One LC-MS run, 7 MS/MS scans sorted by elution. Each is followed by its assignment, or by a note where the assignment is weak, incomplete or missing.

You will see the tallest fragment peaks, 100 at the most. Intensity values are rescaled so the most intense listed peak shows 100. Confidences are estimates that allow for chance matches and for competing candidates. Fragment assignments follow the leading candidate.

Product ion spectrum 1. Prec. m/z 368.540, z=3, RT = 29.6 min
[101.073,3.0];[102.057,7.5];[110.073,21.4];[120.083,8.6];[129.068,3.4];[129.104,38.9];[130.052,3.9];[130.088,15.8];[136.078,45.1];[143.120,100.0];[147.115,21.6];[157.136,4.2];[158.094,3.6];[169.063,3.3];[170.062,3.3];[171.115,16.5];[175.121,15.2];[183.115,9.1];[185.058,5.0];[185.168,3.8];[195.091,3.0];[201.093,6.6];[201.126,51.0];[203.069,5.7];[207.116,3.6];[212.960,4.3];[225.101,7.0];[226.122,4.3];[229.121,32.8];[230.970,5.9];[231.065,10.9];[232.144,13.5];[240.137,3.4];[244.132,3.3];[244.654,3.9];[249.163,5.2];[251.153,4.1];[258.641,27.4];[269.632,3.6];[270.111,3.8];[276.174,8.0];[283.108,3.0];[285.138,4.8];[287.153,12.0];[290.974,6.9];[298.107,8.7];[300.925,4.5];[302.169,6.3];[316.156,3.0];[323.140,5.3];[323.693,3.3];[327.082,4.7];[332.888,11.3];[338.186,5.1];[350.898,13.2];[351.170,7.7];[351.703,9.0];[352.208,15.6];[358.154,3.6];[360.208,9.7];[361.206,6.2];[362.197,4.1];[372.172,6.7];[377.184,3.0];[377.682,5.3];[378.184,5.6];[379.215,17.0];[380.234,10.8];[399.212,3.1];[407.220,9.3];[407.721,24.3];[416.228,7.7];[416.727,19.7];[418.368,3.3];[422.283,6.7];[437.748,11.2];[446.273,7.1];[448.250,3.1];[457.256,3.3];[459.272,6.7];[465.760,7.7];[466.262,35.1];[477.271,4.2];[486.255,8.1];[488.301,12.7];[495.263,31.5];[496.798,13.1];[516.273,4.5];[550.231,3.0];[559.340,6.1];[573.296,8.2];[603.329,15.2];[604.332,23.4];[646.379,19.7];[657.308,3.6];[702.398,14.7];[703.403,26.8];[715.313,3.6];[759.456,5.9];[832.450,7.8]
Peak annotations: no ion series assigned
Best hit: unidentified

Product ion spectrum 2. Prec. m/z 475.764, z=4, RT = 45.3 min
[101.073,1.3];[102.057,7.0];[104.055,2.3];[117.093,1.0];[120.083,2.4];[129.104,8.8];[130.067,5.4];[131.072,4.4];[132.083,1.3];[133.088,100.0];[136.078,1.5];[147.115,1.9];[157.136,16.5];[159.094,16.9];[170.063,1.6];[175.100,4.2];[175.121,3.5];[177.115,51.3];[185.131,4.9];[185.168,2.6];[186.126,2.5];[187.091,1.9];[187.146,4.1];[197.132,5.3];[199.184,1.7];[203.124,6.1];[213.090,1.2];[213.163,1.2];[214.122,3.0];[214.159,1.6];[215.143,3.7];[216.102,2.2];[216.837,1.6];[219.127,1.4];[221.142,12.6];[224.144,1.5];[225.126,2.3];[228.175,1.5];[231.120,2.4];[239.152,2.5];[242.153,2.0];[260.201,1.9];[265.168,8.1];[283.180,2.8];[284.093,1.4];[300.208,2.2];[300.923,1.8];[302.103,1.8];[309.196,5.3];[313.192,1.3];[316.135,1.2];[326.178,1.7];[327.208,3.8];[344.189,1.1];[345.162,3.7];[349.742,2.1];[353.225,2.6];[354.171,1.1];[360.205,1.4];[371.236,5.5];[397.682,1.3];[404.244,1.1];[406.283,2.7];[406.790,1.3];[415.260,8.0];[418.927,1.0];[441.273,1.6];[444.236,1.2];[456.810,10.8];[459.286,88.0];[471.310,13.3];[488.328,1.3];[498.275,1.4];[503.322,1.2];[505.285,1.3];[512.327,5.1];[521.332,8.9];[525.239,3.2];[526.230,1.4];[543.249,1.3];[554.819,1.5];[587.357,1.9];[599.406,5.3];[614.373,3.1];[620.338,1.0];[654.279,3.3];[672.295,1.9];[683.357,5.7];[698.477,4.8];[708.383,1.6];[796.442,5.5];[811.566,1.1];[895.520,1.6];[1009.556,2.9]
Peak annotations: a1 101.073, Imm-E 102.057, Imm-W 159.094, y1 175.121, a2 214.159, b2-H2O 224.144, b2-NH3 225.126, b2 242.153, y5^2+ 300.208, y6^2+ 349.742, b3-NH3 354.171, y7^2+ 406.283, y8^2+ 456.810, y4 471.310, y9-H2O^2+ 512.327, y9^2+ 521.332, b5-H2O 525.239, b5 543.249, y5 599.406, y10^2+ 614.373, b6-H2O 654.279, b6 672.295, y6 698.477, y7 811.566
Best hit: QLEGDEWETLVKPAKR via the M+1 peak - very high
Calculated mass: 1897.9898 Da
Backbone bonds with an ion: 10 of 15

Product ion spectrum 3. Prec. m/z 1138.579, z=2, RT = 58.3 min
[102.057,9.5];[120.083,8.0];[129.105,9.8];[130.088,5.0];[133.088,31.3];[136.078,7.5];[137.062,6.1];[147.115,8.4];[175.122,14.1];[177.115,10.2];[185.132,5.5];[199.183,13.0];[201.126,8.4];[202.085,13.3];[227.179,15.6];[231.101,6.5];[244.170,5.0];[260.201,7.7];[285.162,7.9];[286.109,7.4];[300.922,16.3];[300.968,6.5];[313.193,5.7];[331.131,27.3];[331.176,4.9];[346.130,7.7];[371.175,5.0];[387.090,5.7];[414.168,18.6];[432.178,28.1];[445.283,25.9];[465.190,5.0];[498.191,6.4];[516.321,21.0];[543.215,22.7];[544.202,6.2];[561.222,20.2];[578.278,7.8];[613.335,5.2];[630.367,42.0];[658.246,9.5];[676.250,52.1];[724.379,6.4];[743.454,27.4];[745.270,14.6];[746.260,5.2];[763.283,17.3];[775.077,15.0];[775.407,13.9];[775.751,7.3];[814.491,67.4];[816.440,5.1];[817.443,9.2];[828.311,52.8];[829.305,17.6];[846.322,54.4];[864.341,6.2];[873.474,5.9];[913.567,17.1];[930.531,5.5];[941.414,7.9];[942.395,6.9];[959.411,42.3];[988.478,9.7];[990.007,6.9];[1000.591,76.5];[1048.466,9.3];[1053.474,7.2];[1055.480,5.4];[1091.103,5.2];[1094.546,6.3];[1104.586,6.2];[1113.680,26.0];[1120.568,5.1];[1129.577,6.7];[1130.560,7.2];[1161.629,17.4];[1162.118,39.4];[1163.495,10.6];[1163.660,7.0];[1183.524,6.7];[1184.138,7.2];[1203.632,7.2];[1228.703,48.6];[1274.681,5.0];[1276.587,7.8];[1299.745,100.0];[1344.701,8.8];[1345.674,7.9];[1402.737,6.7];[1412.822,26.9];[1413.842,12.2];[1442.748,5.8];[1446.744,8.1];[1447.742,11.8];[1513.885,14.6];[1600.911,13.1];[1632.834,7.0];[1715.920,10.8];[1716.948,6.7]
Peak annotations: Imm-E 102.057, y1-H2O 129.105, y1-NH3 130.088, y1 147.115, int. IA 185.132, int. IS 201.126, b2 202.085, int. ET 231.101, y2 260.201, b3 331.131, int. TED 346.130, int. NAGQ 371.175, b4-H2O 414.168, b4 432.178, y4 445.283, y5 516.321, b5-H2O 543.215, b5 561.222, y6-NH3 613.335, y6 630.367, b6-H2O 658.246, b6 676.250, y7 743.454, b7-H2O 745.270, b7 763.283, y8 814.491, b8-H2O 846.322, b8 864.341, y9 913.567, b9-H2O 959.411, y10 1000.591, b10 1048.466, y11 1113.680, p-H2O^2+ 1129.577, b11 1163.495, y12 1228.703, y13 1299.745, y14 1412.822, y15 1513.885, y16 1600.911
Best hit: [Carbamidomethyl]-SGETEDSTIADISVALNAGQIK - moderate

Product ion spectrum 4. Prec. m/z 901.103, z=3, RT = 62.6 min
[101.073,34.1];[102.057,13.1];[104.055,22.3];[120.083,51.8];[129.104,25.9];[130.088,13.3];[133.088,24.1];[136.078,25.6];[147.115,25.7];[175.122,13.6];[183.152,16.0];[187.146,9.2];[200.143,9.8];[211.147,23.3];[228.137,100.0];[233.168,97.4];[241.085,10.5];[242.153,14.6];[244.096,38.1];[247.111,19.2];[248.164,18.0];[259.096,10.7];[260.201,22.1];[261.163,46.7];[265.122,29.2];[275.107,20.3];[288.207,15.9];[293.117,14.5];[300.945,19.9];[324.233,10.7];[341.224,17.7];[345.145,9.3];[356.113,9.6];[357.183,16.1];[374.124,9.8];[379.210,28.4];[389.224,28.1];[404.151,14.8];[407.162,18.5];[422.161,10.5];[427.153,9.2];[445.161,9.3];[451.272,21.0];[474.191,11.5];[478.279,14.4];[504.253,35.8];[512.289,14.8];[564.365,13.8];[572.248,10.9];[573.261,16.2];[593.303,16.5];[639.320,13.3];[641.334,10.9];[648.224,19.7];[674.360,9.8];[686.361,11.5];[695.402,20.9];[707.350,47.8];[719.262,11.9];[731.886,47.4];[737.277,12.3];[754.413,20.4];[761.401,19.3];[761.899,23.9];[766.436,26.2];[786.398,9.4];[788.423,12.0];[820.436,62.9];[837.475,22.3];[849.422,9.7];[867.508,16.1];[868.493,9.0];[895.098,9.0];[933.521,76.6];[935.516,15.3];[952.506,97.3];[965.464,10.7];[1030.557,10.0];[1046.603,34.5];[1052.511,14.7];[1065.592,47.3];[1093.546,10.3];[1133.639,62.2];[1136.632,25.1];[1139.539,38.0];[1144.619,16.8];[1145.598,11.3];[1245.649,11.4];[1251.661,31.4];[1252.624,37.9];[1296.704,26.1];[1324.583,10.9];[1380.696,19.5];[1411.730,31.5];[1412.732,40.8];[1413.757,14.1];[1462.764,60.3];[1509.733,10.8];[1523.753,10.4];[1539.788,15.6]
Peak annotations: Imm-Q 101.073, Imm-E 102.057, Imm-M 104.055, Imm-F 120.083, y1-H2O 129.104, y1-NH3 130.088, Imm-Y 136.078, y1 147.115, y2 260.201, b4 474.191, y4 512.289, b5 573.261, y5 641.334, y6 754.413, y7 867.508, p-NH3^3+ 895.098, y8 1030.557, y9 1144.619, y10 1245.649, b11 1324.583
Best hit: DTEQVKEFTMDMTNYLLEHDIK via the M+1 peak - high
Calculated mass: 2699.2459 Da
Backbone bonds with an ion: 12 of 21

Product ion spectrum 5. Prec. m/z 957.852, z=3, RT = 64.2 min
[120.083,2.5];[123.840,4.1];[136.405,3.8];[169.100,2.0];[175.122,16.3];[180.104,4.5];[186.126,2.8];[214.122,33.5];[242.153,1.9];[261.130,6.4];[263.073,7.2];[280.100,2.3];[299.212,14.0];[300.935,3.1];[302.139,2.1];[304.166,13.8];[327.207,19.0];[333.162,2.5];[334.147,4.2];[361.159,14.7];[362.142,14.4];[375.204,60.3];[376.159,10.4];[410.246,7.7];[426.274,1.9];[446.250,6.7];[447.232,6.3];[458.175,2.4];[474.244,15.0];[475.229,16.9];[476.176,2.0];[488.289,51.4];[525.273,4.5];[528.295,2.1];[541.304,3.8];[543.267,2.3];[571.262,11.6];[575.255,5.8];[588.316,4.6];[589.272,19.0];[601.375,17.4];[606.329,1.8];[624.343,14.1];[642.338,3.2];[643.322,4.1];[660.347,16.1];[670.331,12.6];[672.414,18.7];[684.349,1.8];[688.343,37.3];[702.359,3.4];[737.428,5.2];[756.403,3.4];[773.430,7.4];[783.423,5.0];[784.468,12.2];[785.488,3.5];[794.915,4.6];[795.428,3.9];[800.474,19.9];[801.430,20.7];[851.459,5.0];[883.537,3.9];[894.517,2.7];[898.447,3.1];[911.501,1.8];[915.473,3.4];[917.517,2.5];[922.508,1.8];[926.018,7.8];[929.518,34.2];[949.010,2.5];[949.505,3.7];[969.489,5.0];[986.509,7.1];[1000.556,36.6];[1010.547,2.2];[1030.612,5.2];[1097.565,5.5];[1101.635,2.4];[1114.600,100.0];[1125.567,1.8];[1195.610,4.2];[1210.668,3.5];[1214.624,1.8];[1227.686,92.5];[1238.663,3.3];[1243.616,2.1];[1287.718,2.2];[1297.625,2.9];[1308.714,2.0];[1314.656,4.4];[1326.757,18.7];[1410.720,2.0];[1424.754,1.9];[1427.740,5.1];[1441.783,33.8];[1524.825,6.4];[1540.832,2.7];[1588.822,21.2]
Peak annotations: Imm-F 120.083, b10-NH3^2+ 525.273, b14-H2O^2+ 783.423, y7 784.468, y8 883.537, b8 894.517, y17-H2O^2+ 922.508, y9 1030.612, y10 1101.635, b11 1195.610, y12 1287.718, b12 1308.714
Best hit: EARPDLIVDGEIQFDAAFVPEVAQLK via the M+1 peak - moderate

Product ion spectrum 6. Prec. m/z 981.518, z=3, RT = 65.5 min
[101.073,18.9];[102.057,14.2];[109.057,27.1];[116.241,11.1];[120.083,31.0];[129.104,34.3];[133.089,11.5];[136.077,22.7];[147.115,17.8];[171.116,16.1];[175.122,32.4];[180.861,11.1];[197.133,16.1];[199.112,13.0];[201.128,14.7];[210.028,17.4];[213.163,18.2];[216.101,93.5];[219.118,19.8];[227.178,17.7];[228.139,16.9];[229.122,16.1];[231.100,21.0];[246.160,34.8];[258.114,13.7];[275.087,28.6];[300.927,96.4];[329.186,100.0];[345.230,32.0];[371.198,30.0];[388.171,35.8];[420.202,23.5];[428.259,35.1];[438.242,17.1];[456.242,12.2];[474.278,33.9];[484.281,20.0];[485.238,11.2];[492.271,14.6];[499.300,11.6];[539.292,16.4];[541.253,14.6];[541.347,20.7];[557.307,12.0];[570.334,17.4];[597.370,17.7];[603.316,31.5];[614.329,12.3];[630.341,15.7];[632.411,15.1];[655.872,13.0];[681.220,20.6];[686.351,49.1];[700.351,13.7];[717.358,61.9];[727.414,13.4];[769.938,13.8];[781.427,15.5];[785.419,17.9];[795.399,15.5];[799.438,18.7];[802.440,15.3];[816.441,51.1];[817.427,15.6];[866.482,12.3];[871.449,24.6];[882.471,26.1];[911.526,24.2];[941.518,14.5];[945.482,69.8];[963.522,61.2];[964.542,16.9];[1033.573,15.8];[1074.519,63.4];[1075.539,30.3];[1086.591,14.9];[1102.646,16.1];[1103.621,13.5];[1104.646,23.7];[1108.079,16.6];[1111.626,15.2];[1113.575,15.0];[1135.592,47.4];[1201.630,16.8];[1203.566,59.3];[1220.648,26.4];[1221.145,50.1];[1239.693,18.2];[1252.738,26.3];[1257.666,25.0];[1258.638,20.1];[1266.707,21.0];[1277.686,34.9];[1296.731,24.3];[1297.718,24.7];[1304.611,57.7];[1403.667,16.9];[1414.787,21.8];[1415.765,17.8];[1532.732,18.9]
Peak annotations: Imm-E 102.057, y1 175.122, b2 216.101, y4-NH3^2+ 229.122, y2 246.160, int. AEG 258.114, b3 329.186, y3 345.230, int. DAIA 371.198, b4 428.259, y4 474.278, b5 541.347, y5 603.316, y6 717.358, b7 727.414, b15^2+ 769.938, y7 816.441, b9 911.526, y8 945.482, y9 1074.519, y20^2+ 1108.079, y10 1203.566, b12 1239.693, y23^2+ 1257.666, b13 1296.731, y11 1304.611, y12 1403.667, y13 1532.732
Best hit: TNLVLDAIAKAEGIEVTEEEVNEEVAR via the M+1 peak - very high
Calculated mass: 2940.4928 Da
Backbone bonds with an ion: 21 of 26

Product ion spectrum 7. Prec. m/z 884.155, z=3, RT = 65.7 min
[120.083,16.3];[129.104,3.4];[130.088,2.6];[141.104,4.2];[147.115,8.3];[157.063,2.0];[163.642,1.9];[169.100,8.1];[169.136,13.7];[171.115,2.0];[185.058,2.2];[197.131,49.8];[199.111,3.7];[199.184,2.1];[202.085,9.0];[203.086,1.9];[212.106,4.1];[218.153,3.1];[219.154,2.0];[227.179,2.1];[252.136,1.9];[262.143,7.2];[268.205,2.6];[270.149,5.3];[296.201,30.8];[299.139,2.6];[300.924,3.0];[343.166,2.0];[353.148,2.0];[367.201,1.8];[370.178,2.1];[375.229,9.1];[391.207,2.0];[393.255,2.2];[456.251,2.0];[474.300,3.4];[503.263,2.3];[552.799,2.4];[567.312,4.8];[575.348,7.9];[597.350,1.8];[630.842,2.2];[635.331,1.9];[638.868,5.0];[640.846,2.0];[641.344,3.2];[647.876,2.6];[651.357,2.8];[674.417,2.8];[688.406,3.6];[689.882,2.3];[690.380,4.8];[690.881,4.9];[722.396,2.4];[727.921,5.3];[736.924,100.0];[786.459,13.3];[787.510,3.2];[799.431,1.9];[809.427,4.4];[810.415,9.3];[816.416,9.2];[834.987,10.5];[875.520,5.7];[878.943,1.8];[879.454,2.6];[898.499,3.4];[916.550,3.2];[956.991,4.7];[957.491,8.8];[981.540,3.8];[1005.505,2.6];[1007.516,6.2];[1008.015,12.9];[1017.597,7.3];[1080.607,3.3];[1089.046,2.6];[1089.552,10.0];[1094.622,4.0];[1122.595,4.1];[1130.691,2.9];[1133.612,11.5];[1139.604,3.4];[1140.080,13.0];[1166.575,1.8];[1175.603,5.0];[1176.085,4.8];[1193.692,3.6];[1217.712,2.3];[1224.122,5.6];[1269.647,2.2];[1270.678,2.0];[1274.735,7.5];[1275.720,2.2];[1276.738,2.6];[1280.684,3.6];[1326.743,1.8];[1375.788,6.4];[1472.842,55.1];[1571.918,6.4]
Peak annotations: Imm-F 120.083, y1-H2O 129.104, y1-NH3 130.088, a2 141.104, y1 147.115, b2 169.100, b4-H2O 353.148, y3 367.201, y11^2+ 567.312, y12^2+ 640.846, y12^2+ iso1 641.344, y6 651.357, y13^2+ 690.380, y13^2+ iso1 690.881, y7 722.396, y8 809.427, b11-H2O 1005.505, b12 1122.595, y11 1133.612, y12 1280.684
Best hit: APDSPLLGNASVFVFPNLSAGNIGYK via the M+2 peak - high
Calculated mass: 2647.3646 Da
Backbone bonds with an ion: 10 of 25

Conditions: Recorded for this sample: material: bacterial cells; medium: meat simulation medium; time: exponential growth phase. Digest: trypsin. Measured on Q Exactive HF-X (HCD).